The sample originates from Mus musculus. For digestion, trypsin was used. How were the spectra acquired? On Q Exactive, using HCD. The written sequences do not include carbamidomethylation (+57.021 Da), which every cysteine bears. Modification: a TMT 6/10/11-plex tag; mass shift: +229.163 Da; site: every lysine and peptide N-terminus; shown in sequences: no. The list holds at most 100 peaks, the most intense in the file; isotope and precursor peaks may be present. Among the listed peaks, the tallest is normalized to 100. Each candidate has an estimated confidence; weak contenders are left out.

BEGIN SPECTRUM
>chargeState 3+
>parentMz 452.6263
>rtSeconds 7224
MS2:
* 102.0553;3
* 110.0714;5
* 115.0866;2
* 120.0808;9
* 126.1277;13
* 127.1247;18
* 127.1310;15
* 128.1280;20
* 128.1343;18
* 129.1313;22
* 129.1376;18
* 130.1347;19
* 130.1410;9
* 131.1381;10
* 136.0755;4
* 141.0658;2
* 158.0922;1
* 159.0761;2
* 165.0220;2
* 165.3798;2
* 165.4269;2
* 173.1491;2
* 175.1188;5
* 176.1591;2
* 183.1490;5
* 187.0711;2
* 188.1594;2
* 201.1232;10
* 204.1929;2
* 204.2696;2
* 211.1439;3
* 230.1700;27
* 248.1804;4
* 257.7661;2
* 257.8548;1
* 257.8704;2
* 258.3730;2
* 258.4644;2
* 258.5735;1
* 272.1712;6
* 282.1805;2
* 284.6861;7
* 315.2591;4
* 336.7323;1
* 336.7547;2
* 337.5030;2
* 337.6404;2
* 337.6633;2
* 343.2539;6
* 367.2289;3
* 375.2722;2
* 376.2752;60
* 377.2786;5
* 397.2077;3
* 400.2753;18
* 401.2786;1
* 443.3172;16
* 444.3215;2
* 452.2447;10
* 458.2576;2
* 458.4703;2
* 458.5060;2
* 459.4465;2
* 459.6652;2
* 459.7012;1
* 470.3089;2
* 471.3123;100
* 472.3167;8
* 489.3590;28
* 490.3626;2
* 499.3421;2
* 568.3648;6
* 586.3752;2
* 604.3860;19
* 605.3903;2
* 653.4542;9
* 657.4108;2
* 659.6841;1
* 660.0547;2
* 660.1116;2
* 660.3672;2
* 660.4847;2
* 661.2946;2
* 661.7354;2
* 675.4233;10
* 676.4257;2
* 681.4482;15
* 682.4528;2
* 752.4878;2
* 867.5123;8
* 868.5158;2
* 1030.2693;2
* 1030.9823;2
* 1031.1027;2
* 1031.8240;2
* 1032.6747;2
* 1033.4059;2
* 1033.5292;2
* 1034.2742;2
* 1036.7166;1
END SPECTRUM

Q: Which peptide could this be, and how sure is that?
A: LGAPLADIK 99%

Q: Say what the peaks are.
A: y(1) 376.28, y(2) 489.36, y(3) 604.39, y(4) 675.42, b(1) 343.25, b(2) 400.28, b(3) 471.31, b(4) 568.36, b(5) 681.45, b(6) 752.49, b(7) 867.51, y(3)-18 586.38, y(4)-18 657.41, a(1) 315.26, a(3) 443.32, a(5) 653.45, internal AD-28 159.08, internal PL-28 183.15, internal AD 187.07, internal PL 211.14, internal APL 282.18, internal PLAD 397.21, tag ion 230.17, reporter ion 126.13, reporter ion 127.12, reporter ion 127.13, reporter ion 128.13, reporter ion 128.13, reporter ion 129.13, reporter ion 129.14, reporter ion 130.13, reporter ion 130.14, reporter ion 131.14, y(1) iso1 377.28, b(2) iso1 401.28, a(3) iso1 444.32, b(3) iso1 472.32, y(2) iso1 490.36, y(3) iso1 605.39, y(4) iso1 676.43, b(5) iso1 682.45, b(7) iso1 868.52

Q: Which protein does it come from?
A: Interferon gamma inducible protein 47 (Ifi47, Q99M59), residues 339 to 347.